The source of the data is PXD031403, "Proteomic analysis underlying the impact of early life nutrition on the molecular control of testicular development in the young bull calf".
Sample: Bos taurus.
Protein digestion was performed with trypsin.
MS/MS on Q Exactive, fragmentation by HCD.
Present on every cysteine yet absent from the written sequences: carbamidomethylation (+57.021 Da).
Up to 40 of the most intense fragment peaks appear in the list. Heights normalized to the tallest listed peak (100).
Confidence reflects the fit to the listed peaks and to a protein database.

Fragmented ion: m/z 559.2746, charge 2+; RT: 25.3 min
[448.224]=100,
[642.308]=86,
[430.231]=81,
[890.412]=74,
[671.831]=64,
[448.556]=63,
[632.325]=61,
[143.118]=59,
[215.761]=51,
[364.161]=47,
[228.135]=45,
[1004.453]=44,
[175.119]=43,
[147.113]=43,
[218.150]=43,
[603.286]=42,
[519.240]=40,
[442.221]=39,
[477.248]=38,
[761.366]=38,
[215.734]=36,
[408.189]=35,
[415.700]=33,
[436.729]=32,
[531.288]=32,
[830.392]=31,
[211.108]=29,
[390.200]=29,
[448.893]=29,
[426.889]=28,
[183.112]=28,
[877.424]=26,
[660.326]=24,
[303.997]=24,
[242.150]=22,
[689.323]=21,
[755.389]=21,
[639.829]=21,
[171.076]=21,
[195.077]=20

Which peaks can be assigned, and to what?
147.113  y1
211.108  b2-NH3
228.135  b2
390.200  y3
519.240  y4
632.325  y5
761.366  y6
890.412  y7
1004.453  y8

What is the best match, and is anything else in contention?
#1 LNEELENEK	almost certain, 99%

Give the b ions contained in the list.
b2.

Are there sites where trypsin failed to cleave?
It has none.